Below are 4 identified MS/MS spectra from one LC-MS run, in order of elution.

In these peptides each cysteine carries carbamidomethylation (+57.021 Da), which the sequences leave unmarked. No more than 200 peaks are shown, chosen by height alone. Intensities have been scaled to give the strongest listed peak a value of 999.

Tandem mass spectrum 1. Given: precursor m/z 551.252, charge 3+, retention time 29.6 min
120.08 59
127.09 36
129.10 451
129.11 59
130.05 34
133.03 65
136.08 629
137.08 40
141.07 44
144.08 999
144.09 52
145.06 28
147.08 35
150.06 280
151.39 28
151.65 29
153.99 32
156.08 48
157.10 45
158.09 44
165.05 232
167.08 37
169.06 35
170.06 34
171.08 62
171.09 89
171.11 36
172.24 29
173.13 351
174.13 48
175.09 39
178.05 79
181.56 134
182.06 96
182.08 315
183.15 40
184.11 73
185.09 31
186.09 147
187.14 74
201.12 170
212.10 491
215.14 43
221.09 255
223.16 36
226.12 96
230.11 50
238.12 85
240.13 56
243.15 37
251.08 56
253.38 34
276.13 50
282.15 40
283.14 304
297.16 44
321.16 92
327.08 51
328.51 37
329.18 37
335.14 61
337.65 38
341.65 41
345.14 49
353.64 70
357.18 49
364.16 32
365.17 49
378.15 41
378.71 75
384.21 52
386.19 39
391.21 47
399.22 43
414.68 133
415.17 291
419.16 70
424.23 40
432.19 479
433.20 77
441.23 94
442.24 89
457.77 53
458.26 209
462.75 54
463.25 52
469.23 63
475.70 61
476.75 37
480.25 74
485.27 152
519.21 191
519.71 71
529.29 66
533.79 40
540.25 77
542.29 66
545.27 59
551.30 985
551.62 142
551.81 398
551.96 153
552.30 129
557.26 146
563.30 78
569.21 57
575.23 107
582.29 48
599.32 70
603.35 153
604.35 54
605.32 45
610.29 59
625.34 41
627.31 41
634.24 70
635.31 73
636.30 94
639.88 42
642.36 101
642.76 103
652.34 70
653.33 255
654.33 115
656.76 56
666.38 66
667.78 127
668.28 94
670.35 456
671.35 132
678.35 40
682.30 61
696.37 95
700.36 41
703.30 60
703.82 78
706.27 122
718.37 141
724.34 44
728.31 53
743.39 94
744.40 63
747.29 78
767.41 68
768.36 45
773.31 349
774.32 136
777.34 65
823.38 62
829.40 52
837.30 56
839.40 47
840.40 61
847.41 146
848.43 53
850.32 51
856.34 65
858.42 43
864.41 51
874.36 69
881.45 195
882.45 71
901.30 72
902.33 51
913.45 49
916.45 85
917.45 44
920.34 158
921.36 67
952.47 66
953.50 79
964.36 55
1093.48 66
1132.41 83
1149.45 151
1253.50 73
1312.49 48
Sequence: VGNKCDMEDERVIS
Reliability: highly likely, 90%
Intensity explained: 10%; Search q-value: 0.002; Protein: Ras-related protein Rab-3C (RAB3C, Q96E17); Protein positions: 141-154; Neutral mass: 1650.734 Da
Fragment annotation: 603.35 is y5, 718.37 is y6, 847.41 is y7, 1093.48 is y9, 1253.50 is y10, 157.10 is b2, 337.65 is b6++, 667.78 is b11++, 201.12 is y2-H2O, 700.36 is y6-H2O, 829.40 is y7-H2O, 682.30 is y11-H2O++, 129.10 is a2, 243.15 is a3, 129.11 is Imm-R, 604.35 is y5 13C, 668.28 is b11++ 13C

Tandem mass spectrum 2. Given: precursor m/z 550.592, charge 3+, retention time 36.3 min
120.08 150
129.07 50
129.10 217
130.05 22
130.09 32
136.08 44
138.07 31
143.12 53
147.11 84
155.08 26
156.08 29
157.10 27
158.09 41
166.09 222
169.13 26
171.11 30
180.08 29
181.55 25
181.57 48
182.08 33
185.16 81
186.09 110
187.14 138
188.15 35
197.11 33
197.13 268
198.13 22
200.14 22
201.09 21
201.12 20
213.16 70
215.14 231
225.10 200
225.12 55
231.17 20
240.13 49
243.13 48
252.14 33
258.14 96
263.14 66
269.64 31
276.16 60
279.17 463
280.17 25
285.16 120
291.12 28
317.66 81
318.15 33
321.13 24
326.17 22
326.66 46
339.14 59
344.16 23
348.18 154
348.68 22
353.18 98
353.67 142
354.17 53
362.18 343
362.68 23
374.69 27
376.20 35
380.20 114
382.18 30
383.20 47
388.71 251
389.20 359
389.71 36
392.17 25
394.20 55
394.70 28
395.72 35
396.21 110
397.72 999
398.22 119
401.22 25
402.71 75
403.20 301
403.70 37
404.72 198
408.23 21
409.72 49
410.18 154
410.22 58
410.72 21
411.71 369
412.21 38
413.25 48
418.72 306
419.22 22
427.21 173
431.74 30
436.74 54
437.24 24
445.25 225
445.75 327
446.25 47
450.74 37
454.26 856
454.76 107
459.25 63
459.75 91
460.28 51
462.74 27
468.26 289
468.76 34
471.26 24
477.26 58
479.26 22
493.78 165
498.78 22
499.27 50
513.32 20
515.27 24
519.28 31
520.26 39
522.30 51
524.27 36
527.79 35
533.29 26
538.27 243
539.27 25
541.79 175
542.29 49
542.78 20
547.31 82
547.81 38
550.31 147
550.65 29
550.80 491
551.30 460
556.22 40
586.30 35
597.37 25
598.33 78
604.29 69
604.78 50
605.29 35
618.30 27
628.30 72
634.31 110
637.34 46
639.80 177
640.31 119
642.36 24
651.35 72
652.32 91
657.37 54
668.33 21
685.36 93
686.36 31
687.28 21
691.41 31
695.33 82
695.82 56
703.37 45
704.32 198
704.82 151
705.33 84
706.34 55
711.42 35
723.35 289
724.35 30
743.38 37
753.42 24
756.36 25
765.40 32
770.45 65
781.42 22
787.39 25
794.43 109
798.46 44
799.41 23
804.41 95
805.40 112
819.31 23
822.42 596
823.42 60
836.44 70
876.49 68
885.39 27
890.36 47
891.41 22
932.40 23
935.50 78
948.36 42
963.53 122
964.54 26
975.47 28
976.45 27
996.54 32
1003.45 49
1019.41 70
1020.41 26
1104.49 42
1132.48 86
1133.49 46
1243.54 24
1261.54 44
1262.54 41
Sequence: EIEACRGMNEALEK
Reliability: highly likely, 90%
Intensity explained: 12%; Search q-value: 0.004; Protein: Neurofilament light polypeptide (NEFL, P07196); Protein positions: 318-331; Neutral mass: 1648.754 Da
Fragment annotation: 147.11 is y1, 276.16 is y2, 460.28 is y4, 703.37 is y6, 524.27 is y9++, 604.29 is y10++, 639.80 is y11++, 704.32 is y12++, 243.13 is b2, 1261.54 is b11, 129.10 is y1-H2O, 130.09 is y1-NH3, 258.14 is y2-H2O, 685.36 is y6-H2O, 515.27 is y9-H2O++, 695.82 is y12-NH3++, 225.12 is b2-H2O, 1243.54 is b11-H2O, 215.14 is a2, 604.78 is y10++ 13C, 605.29 is y10++ 13C2, 640.31 is y11++ 13C, 686.36 is y6-H2O 13C, 704.82 is y12++ 13C, 705.33 is y12++ 13C2, 1262.54 is b11 13C

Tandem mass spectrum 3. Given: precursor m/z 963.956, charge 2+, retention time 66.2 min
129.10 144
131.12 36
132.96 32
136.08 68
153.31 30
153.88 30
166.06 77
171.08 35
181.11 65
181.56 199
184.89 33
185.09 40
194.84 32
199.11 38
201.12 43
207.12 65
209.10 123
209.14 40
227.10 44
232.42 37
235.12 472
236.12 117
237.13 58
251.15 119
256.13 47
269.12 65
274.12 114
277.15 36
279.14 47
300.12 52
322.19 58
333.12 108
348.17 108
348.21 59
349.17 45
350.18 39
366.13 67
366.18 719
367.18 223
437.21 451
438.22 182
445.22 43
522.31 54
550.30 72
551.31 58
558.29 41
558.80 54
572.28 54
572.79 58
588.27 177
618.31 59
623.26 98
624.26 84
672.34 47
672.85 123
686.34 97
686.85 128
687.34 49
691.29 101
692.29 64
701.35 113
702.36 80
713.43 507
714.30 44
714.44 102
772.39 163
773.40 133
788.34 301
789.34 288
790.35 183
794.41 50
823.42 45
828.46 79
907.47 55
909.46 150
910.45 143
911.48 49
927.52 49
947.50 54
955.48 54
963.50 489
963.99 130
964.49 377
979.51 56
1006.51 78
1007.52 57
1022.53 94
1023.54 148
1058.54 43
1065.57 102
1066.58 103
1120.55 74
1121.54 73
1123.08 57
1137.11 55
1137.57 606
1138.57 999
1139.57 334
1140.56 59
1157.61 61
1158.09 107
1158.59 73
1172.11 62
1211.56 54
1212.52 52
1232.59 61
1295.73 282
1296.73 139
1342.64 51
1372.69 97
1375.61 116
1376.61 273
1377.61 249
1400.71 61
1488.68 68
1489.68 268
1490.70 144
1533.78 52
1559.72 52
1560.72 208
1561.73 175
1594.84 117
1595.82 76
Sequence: DLHALGSARTDPHLCDF at M+2
Reliability: highly likely, 90%
Intensity explained: 46%; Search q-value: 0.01; Protein: Ferritin light chain (FTL, P02792); Protein positions: 113-129; Neutral mass: 1925.897 Da (M+2 peak)
Fragment annotation: 691.29 is y5, 788.34 is y6, 1375.61 is y12, 1488.68 is y13, 1559.72 is y14, 366.18 is b3, 437.21 is b4, 550.30 is b5, 1022.53 is b10, 1137.57 is b11, 686.34 is b13++, 348.17 is b3-H2O, 1120.55 is b11-NH3, 201.12 is a2, 522.31 is a5, 322.19 is int LHA, 623.26 is int PHLCD, 367.18 is b3 13C, 438.22 is b4 13C, 624.26 is int PHLCD 13C, 686.85 is b13++ 13C, 687.34 is b13++ 13C2, 692.29 is y5 13C, 789.34 is y6 13C, 790.35 is y6 13C2, 1023.54 is b10 13C, 1138.57 is b11 13C, 1139.57 is b11 13C2, 1376.61 is y12 13C, 1377.61 is y12 13C2, 1489.68 is y13 13C, 1490.70 is y13 13C2, 1560.72 is y14 13C, 1561.73 is y14 13C2

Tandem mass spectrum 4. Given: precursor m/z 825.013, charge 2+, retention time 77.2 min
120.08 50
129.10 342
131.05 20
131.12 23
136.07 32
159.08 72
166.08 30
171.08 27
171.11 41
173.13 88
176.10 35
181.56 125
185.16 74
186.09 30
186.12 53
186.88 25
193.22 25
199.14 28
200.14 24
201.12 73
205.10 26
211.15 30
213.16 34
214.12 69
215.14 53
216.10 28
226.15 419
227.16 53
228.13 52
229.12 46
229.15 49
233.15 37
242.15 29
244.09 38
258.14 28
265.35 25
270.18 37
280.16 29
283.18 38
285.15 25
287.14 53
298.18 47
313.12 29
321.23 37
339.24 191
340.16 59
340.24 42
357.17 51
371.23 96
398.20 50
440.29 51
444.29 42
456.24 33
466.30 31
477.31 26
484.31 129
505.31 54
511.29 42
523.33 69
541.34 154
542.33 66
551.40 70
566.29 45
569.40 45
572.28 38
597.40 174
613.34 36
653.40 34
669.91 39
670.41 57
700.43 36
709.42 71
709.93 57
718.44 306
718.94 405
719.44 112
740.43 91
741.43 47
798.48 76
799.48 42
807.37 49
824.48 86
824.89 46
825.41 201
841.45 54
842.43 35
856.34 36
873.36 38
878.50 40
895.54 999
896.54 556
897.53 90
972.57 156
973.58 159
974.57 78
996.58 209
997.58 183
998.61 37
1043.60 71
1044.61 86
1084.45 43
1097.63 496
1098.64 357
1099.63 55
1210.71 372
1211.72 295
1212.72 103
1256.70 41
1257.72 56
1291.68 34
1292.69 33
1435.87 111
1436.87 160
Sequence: LVPKLTTPPVNTRVL at M+1
Reliability: almost certain, 99%
Intensity explained: 52%; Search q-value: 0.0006; Protein: Stalled ribosome sensor GCN1 (GCN1, Q92616); Protein positions: 2080-2094; Neutral mass: 1648.011 Da (M+1 peak)
Fragment annotation: 798.48 is y7, 895.54 is y8, 996.58 is y9, 1097.63 is y10, 1210.71 is y11, 669.91 is y12++, 1435.87 is y13, 718.44 is y13++, 213.16 is b2, 551.40 is b5, 709.42 is b13++, 878.50 is y8-NH3, 700.43 is b13-H2O++, 185.16 is a2, 339.24 is int PKL, 440.29 is int PKLT, 541.34 is int PKLTT, 340.24 is int PKL 13C, 709.93 is b13++ 13C, 718.94 is y13++ 13C, 719.44 is y13++ 13C2, 799.48 is y7 13C, 896.54 is y8 13C, 997.58 is y9 13C, 1098.64 is y10 13C, 1099.63 is y10 13C2, 1211.72 is y11 13C, 1212.72 is y11 13C2, 1436.87 is y13 13C

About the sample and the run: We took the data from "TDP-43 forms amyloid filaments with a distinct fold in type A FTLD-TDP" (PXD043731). This one is from Homo sapiens. Protease for the digest: chymotrypsin. Note that the data were acquired on Orbitrap Eclipse with HCD fragmentation.